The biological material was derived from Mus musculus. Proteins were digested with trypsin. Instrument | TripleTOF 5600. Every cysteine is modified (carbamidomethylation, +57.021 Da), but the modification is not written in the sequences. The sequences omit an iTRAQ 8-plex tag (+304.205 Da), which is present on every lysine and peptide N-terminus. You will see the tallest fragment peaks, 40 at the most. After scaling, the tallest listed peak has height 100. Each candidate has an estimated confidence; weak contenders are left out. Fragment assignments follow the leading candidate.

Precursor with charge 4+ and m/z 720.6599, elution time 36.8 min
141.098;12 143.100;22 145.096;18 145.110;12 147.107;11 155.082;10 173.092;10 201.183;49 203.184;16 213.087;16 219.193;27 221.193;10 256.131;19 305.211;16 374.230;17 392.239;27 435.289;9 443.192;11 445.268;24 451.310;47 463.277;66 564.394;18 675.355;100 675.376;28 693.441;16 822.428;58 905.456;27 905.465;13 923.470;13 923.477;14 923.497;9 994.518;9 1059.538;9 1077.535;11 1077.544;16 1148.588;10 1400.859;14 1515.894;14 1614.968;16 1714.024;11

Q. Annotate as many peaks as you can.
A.
int. TA-CO	145.096
int. TA-H2O	155.082
int. TA	173.092
int. PD	213.087
intact tag	305.211
b1	392.239
a2	435.289
b2-H2O	445.268
y1	451.310
b2	463.277
y2	564.394
b4	675.355
y3	693.441
b5	822.428
b6-H2O	905.465
b6	923.477
b7	994.518
b8-H2O	1077.544
b9-H2O	1148.588
y7	1400.859
y8	1515.894
y9	1614.968
y10	1714.024

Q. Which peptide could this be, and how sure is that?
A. SAPDFTATAVVDGAFKEIK
Confidence in the match: 0.99
Not ruled out: nothing close